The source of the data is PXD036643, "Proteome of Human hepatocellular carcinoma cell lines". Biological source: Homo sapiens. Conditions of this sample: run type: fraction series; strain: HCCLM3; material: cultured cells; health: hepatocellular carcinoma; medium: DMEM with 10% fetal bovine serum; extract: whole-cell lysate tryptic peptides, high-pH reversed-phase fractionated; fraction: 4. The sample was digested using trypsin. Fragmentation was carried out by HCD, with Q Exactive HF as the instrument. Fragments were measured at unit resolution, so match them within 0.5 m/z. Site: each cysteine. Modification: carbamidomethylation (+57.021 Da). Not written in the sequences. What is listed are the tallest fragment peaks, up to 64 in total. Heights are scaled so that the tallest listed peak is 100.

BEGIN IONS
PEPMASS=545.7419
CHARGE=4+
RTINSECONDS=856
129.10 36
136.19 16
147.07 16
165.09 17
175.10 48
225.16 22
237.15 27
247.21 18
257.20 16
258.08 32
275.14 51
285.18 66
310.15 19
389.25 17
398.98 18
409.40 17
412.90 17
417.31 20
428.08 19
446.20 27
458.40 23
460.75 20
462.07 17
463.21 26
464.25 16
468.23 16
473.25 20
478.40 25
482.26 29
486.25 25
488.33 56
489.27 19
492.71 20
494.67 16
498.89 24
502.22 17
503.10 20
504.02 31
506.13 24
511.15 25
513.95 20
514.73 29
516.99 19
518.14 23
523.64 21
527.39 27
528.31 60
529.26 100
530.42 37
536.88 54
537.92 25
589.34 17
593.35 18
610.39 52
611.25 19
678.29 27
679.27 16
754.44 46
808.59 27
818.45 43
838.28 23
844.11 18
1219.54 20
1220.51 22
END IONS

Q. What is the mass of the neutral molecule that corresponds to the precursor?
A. 2178.938 Da [(m/z − 1.00728) × 4].

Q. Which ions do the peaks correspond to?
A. 175.10 y1 +R | 463.21 y3 +CQ | 678.29 y5 +SQ | 838.28 y6 +C | 488.33 y7++ +H | 1219.54 y9 +PF | 610.39 y9++ | 808.59 y13++ | 844.11 y14++ +A | 310.15 b3 +TAH | 412.90 b9++ | 285.18 y2-H2O | 446.20 y3-NH3

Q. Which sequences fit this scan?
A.
  TAHSPASATHPFHCSQCQR (99%)

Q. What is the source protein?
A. Zinc finger protein 526 (ZNF526, Q8TF50), residues 294 to 312.

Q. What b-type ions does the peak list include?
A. b3 and b9.

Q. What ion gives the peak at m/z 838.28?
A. The ion observed at m/z 838.28 is y6. It represents the last 6 residues (CSQCQR), charge 1+.